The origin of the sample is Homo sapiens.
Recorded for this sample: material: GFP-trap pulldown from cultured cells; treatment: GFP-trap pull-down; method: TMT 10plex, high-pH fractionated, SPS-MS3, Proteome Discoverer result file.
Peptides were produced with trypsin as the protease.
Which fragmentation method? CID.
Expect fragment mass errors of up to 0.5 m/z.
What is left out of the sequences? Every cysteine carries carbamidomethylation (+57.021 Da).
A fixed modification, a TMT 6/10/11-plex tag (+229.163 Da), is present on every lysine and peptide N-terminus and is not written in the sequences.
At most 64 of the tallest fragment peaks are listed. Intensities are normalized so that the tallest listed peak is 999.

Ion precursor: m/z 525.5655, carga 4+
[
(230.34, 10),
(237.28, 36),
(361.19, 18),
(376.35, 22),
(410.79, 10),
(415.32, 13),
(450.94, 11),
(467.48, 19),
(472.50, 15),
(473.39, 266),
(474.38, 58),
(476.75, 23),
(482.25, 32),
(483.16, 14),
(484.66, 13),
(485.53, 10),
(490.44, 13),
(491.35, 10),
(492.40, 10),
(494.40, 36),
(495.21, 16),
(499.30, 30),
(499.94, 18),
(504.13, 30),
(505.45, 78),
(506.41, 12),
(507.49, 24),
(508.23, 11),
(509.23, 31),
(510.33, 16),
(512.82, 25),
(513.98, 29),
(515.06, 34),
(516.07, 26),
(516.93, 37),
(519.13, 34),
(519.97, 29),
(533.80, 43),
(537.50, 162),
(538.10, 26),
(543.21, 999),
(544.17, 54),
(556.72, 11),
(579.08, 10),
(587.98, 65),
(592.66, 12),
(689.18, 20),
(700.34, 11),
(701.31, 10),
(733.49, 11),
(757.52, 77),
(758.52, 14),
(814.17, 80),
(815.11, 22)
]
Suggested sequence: KPASSSSAPQNIPK
Reliability: probable
Also possible: none found
Molecular formula: C84[13C]12H162N21[15N]3O27
Backbone bonds with an ion: 3 of 13
Taxon: Homo sapiens
Measured neutral mass: 2098.233 Da
Residues whose order the peaks leave open: K1-A8, P9-I12
Assigned peaks: 376.35 = y1, 473.39 = y2, 237.28 = y2²⁺, 587.98 = b8²⁺, 814.17 = b12²⁺, 543.21 = b7-H2O²⁺ or b12³⁺, 474.38 = y2 iso1